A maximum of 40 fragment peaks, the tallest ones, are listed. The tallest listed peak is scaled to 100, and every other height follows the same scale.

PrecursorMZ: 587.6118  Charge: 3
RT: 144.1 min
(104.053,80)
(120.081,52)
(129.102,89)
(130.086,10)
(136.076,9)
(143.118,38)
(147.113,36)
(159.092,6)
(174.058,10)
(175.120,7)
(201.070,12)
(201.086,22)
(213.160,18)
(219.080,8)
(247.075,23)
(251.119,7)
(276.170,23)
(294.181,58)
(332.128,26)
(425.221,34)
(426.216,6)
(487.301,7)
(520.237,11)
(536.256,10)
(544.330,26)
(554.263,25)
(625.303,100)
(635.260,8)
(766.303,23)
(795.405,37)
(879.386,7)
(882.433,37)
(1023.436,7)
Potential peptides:
1. MDFKEDLSGIAEMFK (confidence 99%)
Mods: none
Precursor error: -1.4 ppm
Explained intensity: 82%
Backbone bonds with an ion: 10 of 14
Neutral mass: 1759.814 Da
Residues the ladder does not order: M1-D2, F3-D6
Annotation: {"625.303": "y5", "129.102": "y1-18", "104.053": "M immonium", "294.181": "y2", "120.081": "F immonium", "795.405": "y7", "882.433": "y8", "147.113": "y1", "425.221": "y3", "332.128": "int(AEM)", "554.263": "y4", "766.303": "b6", "247.075": "b2", "276.170": "y2-18", "201.086": "int(AE)", "520.237": "int(DFKE)", "536.256": "y4-18", "130.086": "y1-17", "219.080": "a2", "1023.436": "b9", "879.386": "b7"}

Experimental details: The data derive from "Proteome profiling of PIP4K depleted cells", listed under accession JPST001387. In terms of species, the sample is from Homo sapiens. The sample: strain: U2OS; material: cells. The peptides result from digestion with trypsin. Acquired on Q Exactive.